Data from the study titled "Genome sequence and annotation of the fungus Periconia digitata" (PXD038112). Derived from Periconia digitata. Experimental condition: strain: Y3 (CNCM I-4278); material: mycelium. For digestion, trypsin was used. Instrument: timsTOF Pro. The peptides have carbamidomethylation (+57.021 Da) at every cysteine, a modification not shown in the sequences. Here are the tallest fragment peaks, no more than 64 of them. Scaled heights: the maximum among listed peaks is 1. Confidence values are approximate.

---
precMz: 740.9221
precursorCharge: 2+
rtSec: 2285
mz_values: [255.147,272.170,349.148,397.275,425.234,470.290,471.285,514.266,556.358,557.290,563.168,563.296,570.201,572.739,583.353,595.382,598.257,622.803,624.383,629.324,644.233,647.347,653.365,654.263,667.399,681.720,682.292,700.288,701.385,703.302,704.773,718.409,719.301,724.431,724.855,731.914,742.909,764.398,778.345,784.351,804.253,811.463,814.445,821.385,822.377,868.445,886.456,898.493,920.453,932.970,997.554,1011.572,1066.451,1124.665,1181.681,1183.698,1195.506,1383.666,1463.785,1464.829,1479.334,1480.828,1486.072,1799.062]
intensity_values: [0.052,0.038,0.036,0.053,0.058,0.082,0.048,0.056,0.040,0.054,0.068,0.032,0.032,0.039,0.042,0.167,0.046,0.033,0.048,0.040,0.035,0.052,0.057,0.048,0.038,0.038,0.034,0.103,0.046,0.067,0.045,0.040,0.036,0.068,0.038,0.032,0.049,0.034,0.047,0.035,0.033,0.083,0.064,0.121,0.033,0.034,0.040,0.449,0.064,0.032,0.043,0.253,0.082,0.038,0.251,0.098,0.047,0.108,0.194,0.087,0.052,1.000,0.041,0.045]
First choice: WIGLLSSEPIIPR
Reliability: 0.99
PTMs: none
Monoisotopic mass: 1479.8449 Da
Explained intensity: 30%
Cleavages seen: 8 of 12
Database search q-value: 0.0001
Protein: Saccharopine dehydrogenase [NADP(+), L-glutamate-forming] (PDIGIT_LOCUS6905, A0A9W4UEG8)
Residues: 339-351
Protein's organism: Periconia digitata
Precursor neutral mass: 1479.830 Da
Order not fixed by the main ion series: W1-I2, P9-I11, P12-R13
Fragment ions: 898.493 (y8) | 1011.572 (y9) | 1181.681 (y11) | 595.382 (y5) | 811.463 (y7) | 724.431 (y6) | 397.275 (internal IGLL) | 255.147 (y2-NH3) | 583.353 (b5) | 886.456 (b8) | 1124.665 (y10) | 272.170 (y2) | 868.445 (b8-H2O) | 731.914 (p-H2O++)